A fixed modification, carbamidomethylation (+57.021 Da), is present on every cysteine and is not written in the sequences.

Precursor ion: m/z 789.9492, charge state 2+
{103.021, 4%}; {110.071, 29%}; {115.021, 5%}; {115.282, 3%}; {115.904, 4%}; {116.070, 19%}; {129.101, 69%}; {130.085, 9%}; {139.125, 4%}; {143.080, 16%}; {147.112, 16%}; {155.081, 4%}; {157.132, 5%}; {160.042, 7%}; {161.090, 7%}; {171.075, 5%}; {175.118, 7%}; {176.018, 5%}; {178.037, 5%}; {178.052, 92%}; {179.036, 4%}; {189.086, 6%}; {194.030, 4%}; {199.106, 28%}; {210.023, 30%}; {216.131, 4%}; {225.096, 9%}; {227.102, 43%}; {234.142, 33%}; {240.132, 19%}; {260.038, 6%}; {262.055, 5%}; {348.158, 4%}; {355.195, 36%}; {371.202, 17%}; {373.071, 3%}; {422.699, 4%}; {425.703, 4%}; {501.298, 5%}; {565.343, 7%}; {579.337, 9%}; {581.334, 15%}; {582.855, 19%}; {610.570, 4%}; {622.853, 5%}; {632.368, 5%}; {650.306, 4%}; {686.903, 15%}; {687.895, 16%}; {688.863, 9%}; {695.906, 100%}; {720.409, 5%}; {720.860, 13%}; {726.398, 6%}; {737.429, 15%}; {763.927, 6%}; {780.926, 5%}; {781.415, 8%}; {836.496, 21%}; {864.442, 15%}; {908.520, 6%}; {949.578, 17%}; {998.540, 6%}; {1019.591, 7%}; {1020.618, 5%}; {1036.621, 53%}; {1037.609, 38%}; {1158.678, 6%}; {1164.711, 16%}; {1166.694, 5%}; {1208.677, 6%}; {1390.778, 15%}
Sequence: STPEKSLVRPLHSK
Assignment confidence: very strong, 99%
Theoretical neutral mass: 1577.8889 Da
Mass error: -3.2 ppm
Cleavages seen: 10 of 13
Measured neutral mass: 1577.884 Da
Residues the ladder does not order: S1-T2, P3-E4, P10-L11
Peaks accounted for: 147.112 -> y1 | 234.142 -> y2 | 371.202 -> y3 | 581.334 -> y5 | 737.429 -> y6 | 836.496 -> y7 | 949.578 -> y8 | 1036.621 -> y9 | 1164.711 -> y10 | 582.855 -> y10^2 | 1390.778 -> y12 | 695.906 -> y12^2 | 189.086 -> b2 | 998.540 -> b9 | 1208.677 -> b11 | 129.101 -> y1-H2O | 130.085 -> y1-NH3 | 216.131 -> y2-H2O | 720.409 -> y6-NH3 | 1019.591 -> y9-NH3 | 686.903 -> y12-H2O^2 | 171.075 -> b2-H2O | 161.090 -> a2 | 780.926 -> precursor-H2O^2 | 781.415 -> precursor-NH3^2 | 355.195 -> internal PEK | 110.071 -> imm H

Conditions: Sample from Streptomyces coelicolor A3(2). Experimental condition: strain: A3(2); material: 70S ribosome fraction; genotype: wblC deletion mutant; treatment: tetracycline; dose: 0.25 µg/ml; time: 2 h. Proteolysis was carried out with trypsin. Instrument = Q Exactive; fragmentation = HCD.